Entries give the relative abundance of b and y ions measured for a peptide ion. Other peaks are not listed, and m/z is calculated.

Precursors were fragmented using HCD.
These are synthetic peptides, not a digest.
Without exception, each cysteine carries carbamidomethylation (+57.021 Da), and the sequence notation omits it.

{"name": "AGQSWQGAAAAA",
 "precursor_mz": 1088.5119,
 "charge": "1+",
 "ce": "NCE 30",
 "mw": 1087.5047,
 "masses": [999.464, 928.427, 857.390, 786.353, 745.363, 715.316, 658.294, 559.283, 530.236, 344.156, 257.124, 161.092],
 "heights": [18, 53, 69, 62, 13, 40, 86, 36, 100, 69, 24, 3],
 "annotation": ["b11", "b10", "b9", "b8", "y8", "b7", "b6", "y7", "b5", "b4", "b3", "y2"]}

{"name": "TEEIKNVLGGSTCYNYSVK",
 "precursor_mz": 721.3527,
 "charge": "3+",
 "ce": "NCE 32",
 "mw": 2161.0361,
 "masses": [1348.620, 1235.536, 1178.515, 1121.493, 1034.461, 933.413, 927.515, 901.959, 845.417, 814.430, 773.383, 715.362, 610.320, 517.734, 496.277, 473.224, 467.210, 407.719, 360.140, 333.213, 246.181, 231.098, 147.113],
 "heights": [9, 92, 35, 19, 42, 91, 24, 7, 25, 90, 90, 61, 38, 19, 31, 21, 9, 5, 63, 40, 11, 100, 49],
 "annotation": ["y12", "y11", "y10", "y9", "y8", "y7", "b8", "y16^2", "y15^2", "b7", "y6", "b6", "y5", "y8^2", "y4", "b4", "y7^2", "b7^2", "b3", "y3", "y2", "b2", "y1"]}

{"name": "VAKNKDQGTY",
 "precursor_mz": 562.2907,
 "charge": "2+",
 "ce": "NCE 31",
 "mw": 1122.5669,
 "masses": [1024.506, 953.469, 942.500, 841.453, 825.374, 784.431, 711.331, 656.373, 583.236, 541.346, 512.757, 477.238, 471.754, 413.251, 392.719, 340.150, 299.208, 283.129, 182.081, 171.113],
 "heights": [12, 46, 11, 13, 60, 10, 23, 15, 4, 5, 78, 100, 40, 9, 3, 9, 6, 32, 52, 34],
 "annotation": ["y9", "y8", "b9", "b8", "y7", "b7", "y6", "b6", "y5", "b5", "y9^2", "y8^2", "b9^2", "b4", "b7^2", "y3", "b3", "y2", "y1", "b2"]}